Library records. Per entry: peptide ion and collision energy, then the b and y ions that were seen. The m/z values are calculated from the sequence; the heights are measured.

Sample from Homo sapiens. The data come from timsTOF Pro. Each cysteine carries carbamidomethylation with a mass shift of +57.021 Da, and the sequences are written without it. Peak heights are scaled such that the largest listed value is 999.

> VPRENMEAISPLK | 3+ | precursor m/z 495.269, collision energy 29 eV
298.661 <999> (b5^2);
357.250 <959> (y3);
692.866 <959> (y12^2);
444.282 <599> (y4);
596.315 <599> (b5);
628.403 <559> (y6);
260.197 <539> (y2);
1131.571 <446> (y10);
464.221 <440> (b8^2);
727.356 <440> (b6);
482.272 <433> (b4);
856.398 <400> (b7);
927.435 <366> (b8);
757.445 <320> (y7);
557.366 <253> (y5)

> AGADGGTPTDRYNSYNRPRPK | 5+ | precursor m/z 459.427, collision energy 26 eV
566.305 <999> (y9^2);
400.267 <630> (y3);
497.319 <479> (y4);
509.283 <479> (y8^2);
429.173 <395> (b6)

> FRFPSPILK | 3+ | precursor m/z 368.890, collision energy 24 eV
451.245 <999> (b3);
304.177 <577> (b2);
226.126 <553> (b3^2);
423.237 <530> (b7^2);
635.330 <392> (b5);
557.366 <338> (y5);
470.334 <200> (y4)

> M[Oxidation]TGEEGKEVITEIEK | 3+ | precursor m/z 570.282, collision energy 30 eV
732.414 <999> (y6);
619.330 <728> (y5);
781.401 <718> (y14^2);
702.367 <701> (y12^2);
249.090 <563> (b2);
310.169 <500> (y5^2);
564.197 <489> (b5);
637.846 <484> (y11^2);
276.155 <473> (y2);
573.324 <462> (y10^2);
416.245 <414> (y7^2);
730.878 <409> (y13^2);
977.424 <367> (b9);
960.525 <351> (y8);
389.239 <287> (y3);
518.282 <287> (y4);
489.216 <239> (b9^2);
878.356 <234> (b8);
831.482 <159> (y7)

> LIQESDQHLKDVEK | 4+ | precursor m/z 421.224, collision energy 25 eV
498.777 <999> (y8^2);
868.489 <938> (y7);
490.251 <897> (y4);
618.346 <836> (y5);
731.430 <805> (y6);
599.807 <775> (y10^2);
654.333 <642> (b11^2);
375.224 <92> (y3)

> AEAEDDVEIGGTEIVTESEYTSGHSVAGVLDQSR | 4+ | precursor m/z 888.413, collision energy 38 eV
961.448 <999> (y18^2);
201.087 <816> (b2);
584.807 <803> (y11^2);
1011.972 <803> (y19^2);
401.167 <744> (b4);
859.332 <725> (b8);
631.221 <718> (b6);
788.889 <685> (y15^2);
896.927 <679> (y17^2);
618.321 <600> (y5);
845.448 <600> (y8);
272.124 <594> (b3);
516.194 <588> (b5);
390.210 <575> (y3);
730.289 <548> (b7);
853.411 <536> (y16^2);
656.834 <529> (y13^2);
707.358 <516> (y14^2);
972.416 <477> (b9);
774.410 <457> (y7);
1118.048 <457> (y21^2);
1086.459 <438> (b11);
1225.628 <398> (y12);
262.151 <372> (y2);
1031.548 <359> (y10);
1261.604 <313> (y24^2);
505.237 <307> (y4);
1168.607 <307> (y11);
944.516 <300> (y9);
1029.437 <261> (b10);
1061.506 <248> (y20^2);
1413.708 <176> (y14);
1312.660 <65> (y13);
717.389 <59> (y6);
1290.115 <59> (y25^2)

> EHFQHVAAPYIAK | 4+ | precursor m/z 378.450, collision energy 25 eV
425.204 <999> (b7^2);
549.309 <710> (y10^2);
331.234 <703> (y3);
340.151 <644> (b5^2);
414.177 <559> (b3);
494.297 <467> (y4);
460.722 <453> (b8^2);
849.400 <453> (b7);
218.150 <447> (y2);
542.236 <447> (b4);
389.685 <368> (b6^2);
679.295 <283> (b5)

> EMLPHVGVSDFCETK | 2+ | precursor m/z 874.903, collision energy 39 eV
707.354 <999> (b6);
537.234 <769> (y4);
248.160 <638> (y2);
764.376 <605> (b7);
471.227 <559> (b4);
1042.451 <545> (y9);
863.444 <486> (b8);
684.302 <381> (y5);
608.286 <355> (b5);
374.174 <342> (b3);
950.476 <263> (b9);
1278.578 <250> (y11);
1141.519 <197> (y10);
886.361 <171> (y7)

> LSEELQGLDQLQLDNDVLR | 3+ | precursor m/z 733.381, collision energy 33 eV
422.730 <999> (y7^2);
459.209 <690> (b4);
543.301 <684> (y9^2);
1113.542 <672> (b10);
972.511 <654> (y8);
572.293 <636> (b5);
288.203 <606> (y2);
486.759 <589> (y8^2);
749.897 <541> (y13^2);
934.989 <464> (y16^2);
731.368 <458> (y6);
616.341 <440> (y5);
870.468 <416> (y15^2);
1085.595 <387> (y9);
985.484 <363> (b9);
700.351 <321> (b6);
664.844 <315> (y11^2);
387.271 <280> (y3);
1226.626 <280> (b11);
502.298 <262> (y4);
757.373 <250> (b7);
870.457 <220> (b8);
844.452 <131> (y7)

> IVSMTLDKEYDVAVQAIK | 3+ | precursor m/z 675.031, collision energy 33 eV
905.966 <999> (y16^2);
760.391 <542> (b7);
509.268 <535> (b9^2);
862.450 <506> (y15^2);
746.406 <498> (y13^2);
629.398 <460> (y6);
689.864 <444> (y12^2);
1017.529 <432> (b9);
331.234 <411> (y3);
728.466 <370> (y7);
955.501 <366> (y17^2);
1263.694 <345> (y11);
796.930 <337> (y14^2);
459.293 <325> (y4);
1135.599 <325> (y10);
558.361 <317> (y5);
843.493 <238> (y8);
1006.557 <148> (y9);
648.313 <144> (b11^2);
1295.619 <127> (b11)

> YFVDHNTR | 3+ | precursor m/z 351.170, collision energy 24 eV
642.295 <999> (y5);
444.720 <875> (y7^2);
527.268 <807> (y4);
276.167 <576> (y2);
321.651 <570> (y5^2);
264.138 <559> (y4^2);
390.210 <536> (y3);
311.139 <525> (b2);
371.186 <401> (y6^2);
741.364 <327> (y6)